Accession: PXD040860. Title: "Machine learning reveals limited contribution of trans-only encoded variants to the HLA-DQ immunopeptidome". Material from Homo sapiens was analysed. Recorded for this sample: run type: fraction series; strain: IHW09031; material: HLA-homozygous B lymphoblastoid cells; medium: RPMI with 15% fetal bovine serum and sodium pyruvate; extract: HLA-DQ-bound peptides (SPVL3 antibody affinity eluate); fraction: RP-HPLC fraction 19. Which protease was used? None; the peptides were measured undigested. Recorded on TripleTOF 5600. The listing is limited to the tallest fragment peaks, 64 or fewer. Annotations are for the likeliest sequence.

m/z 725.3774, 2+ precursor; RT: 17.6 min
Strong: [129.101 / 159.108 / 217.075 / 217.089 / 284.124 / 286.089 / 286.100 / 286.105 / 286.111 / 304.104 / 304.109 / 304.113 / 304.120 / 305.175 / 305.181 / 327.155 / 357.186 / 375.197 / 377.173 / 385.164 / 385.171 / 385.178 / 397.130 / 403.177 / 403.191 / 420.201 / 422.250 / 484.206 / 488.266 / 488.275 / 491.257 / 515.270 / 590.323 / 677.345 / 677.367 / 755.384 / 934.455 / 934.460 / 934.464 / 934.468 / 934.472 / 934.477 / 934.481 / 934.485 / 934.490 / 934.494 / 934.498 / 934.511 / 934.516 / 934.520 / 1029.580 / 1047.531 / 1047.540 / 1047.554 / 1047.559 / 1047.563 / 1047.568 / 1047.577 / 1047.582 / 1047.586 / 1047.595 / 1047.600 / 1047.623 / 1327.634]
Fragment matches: 305.181 -> y3+; 420.201 -> y4+; 491.257 -> y5+; 590.323 -> y6+; 677.345 -> y7+; 934.485 -> y10+; 1047.568 -> y11+; 217.075 -> b2+; 304.113 -> b3+; 403.177 -> b4+; 1029.580 -> y11-H2O+; 515.270 -> y11-H2O++; 286.105 -> b3-H2O+; 385.171 -> b4-H2O+; 755.384 -> b8-H2O+
Candidates, best first:
1) TDSVLGTVSVADTKG [near certain, 99%]
PTMs: none
Molecular formula: C60H104N16O25
Species: Homo sapiens
Precursor neutral mass: 1448.740 Da
Residues the ladder does not order: T1-D2, G6-V8, T13-G15